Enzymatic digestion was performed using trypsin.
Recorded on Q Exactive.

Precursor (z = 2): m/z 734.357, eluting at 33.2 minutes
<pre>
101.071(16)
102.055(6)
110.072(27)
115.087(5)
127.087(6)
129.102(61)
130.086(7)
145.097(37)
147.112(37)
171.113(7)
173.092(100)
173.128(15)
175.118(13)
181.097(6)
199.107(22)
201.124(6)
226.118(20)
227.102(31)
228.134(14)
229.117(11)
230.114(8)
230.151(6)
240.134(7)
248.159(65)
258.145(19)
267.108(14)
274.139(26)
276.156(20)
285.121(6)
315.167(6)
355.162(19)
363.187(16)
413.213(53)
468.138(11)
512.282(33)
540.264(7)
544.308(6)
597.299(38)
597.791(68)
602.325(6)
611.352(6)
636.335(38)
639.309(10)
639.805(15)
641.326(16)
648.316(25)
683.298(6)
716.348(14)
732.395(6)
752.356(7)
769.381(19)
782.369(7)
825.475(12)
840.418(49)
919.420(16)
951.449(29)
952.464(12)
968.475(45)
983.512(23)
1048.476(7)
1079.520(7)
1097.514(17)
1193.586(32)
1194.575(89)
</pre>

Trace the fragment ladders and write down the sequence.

A precursor at m/z 734.357 with charge 2+ means a neutral mass of 1466.699 Da.

y series, reading in from the C-terminus, initial value water plus a proton (19.018):
y1 147.112: +128.094 = K
y2 276.156: +129.044 = E
y3 413.213: +137.057 = H
y4 512.282: +99.069 = V
y5 641.326: +129.044 = E
y6 769.381: +128.055 = Q
y7 840.418: +71.037 = A
y9 1097.514: +257.096 = perhaps E + Q (order unknown)
y10 1194.575: +97.061 = P
From the end of the y ladder to the whole peptide (MH+): 273.13 = a gap of unknown composition

b series, N-terminal end first, starting from the mass of a proton (1.007):
b2 173.092: +172.085 = perhaps A + T (order unknown)
b3 274.139: +101.047 = T

What the steps support is {172.085}TP{257.096}AQEVHEK; they leave the rest open.

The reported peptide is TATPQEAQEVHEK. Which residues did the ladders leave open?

172.085: TA, 172.085 by calculation
257.096: QE, 257.101 by calculation
Its calculated mass is 1466.700 Da, and the precursor gives 1466.699.

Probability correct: 0.95
Assigned peaks: 101.071 -> imm. Q; 102.055 -> imm. E; 110.072 -> imm. H; 129.102 -> y(1)-H2O; 130.086 -> y(1)-NH3; 145.097 -> a(2); 147.112 -> y(1); 171.113 -> TP-CO internal; 173.092 -> b(2); 181.097 -> TP-H2O internal; 199.107 -> TP internal; 201.124 -> EV-CO internal; 226.118 -> PQ internal; 229.117 -> EV internal; 258.145 -> y(2)-H2O; 267.108 -> HE internal; 274.139 -> b(3); 276.156 -> y(2); 355.162 -> PQE internal; 413.213 -> y(3); 512.282 -> y(4); 540.264 -> y(9)-H2O++; 597.791 -> y(10)++; 639.309 -> y(11)-H2O++; 639.805 -> y(11)-NH3++; 641.326 -> y(5); 648.316 -> y(11)++; 683.298 -> PQEAQE internal; 752.356 -> y(6)-NH3; 769.381 -> y(6); 840.418 -> y(7); 951.449 -> y(8)-H2O; 1079.520 -> y(9)-H2O; 1097.514 -> y(9); 1194.575 -> y(10)